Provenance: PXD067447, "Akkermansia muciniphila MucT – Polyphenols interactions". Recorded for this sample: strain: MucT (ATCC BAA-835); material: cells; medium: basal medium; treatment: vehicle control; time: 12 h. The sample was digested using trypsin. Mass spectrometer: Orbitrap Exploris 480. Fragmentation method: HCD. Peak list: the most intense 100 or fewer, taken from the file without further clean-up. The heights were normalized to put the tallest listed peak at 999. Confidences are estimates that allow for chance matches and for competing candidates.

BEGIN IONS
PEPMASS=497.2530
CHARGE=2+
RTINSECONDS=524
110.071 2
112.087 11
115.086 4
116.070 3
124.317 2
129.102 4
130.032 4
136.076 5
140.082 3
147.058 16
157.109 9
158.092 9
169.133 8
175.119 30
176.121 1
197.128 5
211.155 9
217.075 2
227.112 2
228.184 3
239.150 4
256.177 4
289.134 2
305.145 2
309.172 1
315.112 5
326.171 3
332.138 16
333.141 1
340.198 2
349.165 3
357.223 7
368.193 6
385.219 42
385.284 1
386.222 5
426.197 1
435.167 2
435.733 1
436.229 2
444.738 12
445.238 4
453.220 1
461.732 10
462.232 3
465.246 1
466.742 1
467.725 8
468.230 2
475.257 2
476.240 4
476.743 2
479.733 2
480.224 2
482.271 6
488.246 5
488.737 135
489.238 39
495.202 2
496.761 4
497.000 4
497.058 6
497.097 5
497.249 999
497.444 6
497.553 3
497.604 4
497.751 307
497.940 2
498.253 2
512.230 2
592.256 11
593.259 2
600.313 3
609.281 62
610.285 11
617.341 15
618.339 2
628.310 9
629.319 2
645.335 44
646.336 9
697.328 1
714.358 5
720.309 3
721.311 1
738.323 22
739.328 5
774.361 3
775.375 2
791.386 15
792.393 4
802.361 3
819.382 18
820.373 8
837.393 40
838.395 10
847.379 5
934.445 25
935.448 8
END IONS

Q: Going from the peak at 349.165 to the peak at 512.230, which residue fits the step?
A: The match is tyrosine (Y): gap 163.065, residue mass 163.063.

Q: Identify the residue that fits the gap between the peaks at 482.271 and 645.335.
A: Gap: 163.064 | Match: tyrosine (Y) | Residue mass: 163.063

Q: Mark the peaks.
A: R-NH3 immonium 112.087 | Y immonium 136.076 | y1-H2O 157.109 | y1-NH3 158.092 | y1 175.119 | y1 iso1 176.121 | a2 228.184 | b2-NH3 239.150 | b2 256.177 | y4^2 305.145 | internal-VEP 326.171 | y2-NH3 332.138 | y2-NH3 iso1 333.141 | y2 349.165 | a3 357.223 | b3-NH3 368.193 | b3 385.219 | b3 iso1 386.222 | internal-PYC[Propionamide] 435.167 | b4-NH3 465.246 | b4 482.271 | precursor-H2O^2 488.246 | precursor-NH3^2 488.737 | precursor-NH3^2 iso1 489.238 | y3-NH3 495.202 | precursor^2 497.249 | y3 512.230 | y4-NH3 592.256 | y4-NH3 iso1 593.259 | y4 609.281 | y4 iso1 610.285 | a5 617.341 | a5 iso1 618.339 | b5-NH3 628.310 | b5-NH3 iso1 629.319 | b5 645.335 | b5 iso1 646.336 | y5-H2O 720.309 | y5-H2O iso1 721.311 | y5 738.323 | y5 iso1 739.328 | a6 791.386 | a6 iso1 792.393 | b6-NH3 802.361 | b6 819.382 | y6-NH3 820.373 | y6 837.393 | y6 iso1 838.395

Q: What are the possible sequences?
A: RVEPYC[Propionamide]R
Estimated probability: 0.90
Lower-ranked matches: -

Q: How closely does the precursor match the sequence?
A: The error is +5.3 ppm relative to the theoretical m/z of 497.2504.

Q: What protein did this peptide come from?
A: Cytidyltransferase-related domain protein (Amuc_1591, B2ULM4), residues 353 to 359.

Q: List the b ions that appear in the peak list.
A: b2, b3, b4, b5 and b6.